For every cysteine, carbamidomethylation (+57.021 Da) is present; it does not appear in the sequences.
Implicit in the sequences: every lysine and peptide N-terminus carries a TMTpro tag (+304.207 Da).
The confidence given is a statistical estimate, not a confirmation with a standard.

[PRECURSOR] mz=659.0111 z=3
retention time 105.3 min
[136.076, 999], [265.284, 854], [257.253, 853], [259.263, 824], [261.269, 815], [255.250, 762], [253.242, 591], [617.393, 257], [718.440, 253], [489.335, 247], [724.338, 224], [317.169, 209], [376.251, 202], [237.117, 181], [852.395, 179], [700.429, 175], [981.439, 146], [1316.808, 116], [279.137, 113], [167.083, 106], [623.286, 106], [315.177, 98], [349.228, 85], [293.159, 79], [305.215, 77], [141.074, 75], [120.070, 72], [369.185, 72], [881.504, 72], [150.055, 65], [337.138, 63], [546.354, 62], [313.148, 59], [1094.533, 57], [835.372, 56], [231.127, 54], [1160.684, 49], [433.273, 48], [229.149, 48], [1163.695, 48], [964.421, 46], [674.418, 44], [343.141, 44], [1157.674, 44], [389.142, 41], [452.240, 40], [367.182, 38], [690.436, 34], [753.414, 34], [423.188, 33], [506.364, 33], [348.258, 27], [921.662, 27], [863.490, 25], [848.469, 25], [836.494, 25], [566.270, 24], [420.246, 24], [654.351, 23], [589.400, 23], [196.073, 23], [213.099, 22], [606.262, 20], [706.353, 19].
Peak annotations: 566.27 (y4+), 623.29 (y5+), 724.34 (y6+), 852.40 (y7+), 981.44 (y8+), 376.25 (b1+), 489.34 (b2+), 617.39 (b3+), 718.44 (b4+), 881.50 (b5+), 606.26 (y5-NH3+), 835.37 (y7-NH3+), 700.43 (b4-H2O+), 863.49 (b5-H2O+), 348.26 (a1+), 589.40 (a3+), 136.08 (imm Y), 305.22 (intact tag)
Putative IDs:
- AIQTYLEQTGNNYR, 0.99
Mods: only the fixed ones
Calculated mass: 1974.0131 Da
Cleavages seen: 10 of 13
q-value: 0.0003
Order not fixed by the main ion series: N11-R14

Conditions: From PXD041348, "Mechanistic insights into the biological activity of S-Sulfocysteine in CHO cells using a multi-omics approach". The sample was sourced from Cricetulus griseus. Recorded for this sample: run type: fraction series; strain: CHO-K1 GS; material: cells; extract: tryptic peptides, high pH reversed-phase fraction; fraction: fraction 3. Proteolysis was carried out with trypsin. These spectra were measured on timsTOF Pro.